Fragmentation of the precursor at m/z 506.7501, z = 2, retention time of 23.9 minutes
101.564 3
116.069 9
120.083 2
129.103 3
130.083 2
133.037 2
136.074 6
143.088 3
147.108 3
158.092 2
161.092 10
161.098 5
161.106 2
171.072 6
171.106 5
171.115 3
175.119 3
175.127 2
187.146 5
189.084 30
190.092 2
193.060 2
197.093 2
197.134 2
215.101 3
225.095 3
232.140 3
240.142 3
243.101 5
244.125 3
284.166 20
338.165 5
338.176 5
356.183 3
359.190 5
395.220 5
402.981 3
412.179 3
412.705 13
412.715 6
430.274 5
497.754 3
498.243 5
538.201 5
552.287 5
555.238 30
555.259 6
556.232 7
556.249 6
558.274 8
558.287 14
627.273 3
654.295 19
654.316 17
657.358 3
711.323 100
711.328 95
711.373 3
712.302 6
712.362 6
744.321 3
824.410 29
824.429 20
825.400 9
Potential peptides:
* STIGVC(+57.02)YGR (near certain, 99%)
Modifications: carbamidomethylation on C6 | Molecular formula: C42H69N13O14S | Monoisotopic mass: 1011.4808 Da | Error: +4.8 ppm | Bonds covered: 6 of 8 | Cleavage: one end was not made by the enzyme | Residues the ladder does not order: S1-T2, C6-Y7
Matched peaks:
101.564 3 ?
116.069 9 ?
120.083 2 ?
129.103 3 ?
130.083 2 ?
133.037 2 ?
136.074 6 Imm-Y
143.088 3 ?
147.108 3 ?
158.092 2 y1-NH3
161.092 10 a2
161.098 5 ?
161.106 2 ?
171.072 6 b2-H2O
171.106 5 ?
171.115 3 int IG
175.119 3 y1
175.127 2 ?
187.146 5 ?
189.084 30 b2
190.092 2 ?
193.060 2 ?
197.093 2 ?
197.134 2 ?
215.101 3 ?
225.095 3 ?
232.140 3 y2
240.142 3 ?
243.101 5 ?
244.125 3 ?
284.166 20 b3-H2O
338.165 5 ?
338.176 5 ?
356.183 3 ?
359.190 5 b4
395.220 5 ?
402.981 3 ?
412.179 3 ?
412.705 13 y7^2+
412.715 6 ?
430.274 5 ?
497.754 3 p-H2O^2+
498.243 5 p-NH3^2+
538.201 5 y4-NH3
552.287 5 ?
555.238 30 y4
555.259 6 ?
556.232 7 y4 isotope
556.249 6 y4 isotope
558.274 8 ?
558.287 14 ?
627.273 3 ?
654.295 19 y5
654.316 17 ?
657.358 3 ?
711.323 100 y6
711.328 95 ?
711.373 3 ?
712.302 6 ?
712.362 6 ?
744.321 3 ?
824.410 29 y7
824.429 20 ?
825.400 9 y7 isotope

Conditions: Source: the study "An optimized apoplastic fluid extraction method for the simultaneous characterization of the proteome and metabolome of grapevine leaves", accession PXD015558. Sample: Vitis vinifera. Experimental condition: material: leaf apoplastic fluid; extract: apoplastic proteins, methanol/ammonium acetate precipitated, in-gel trypsin digest. The protease used was trypsin. MS used: TripleTOF 6600.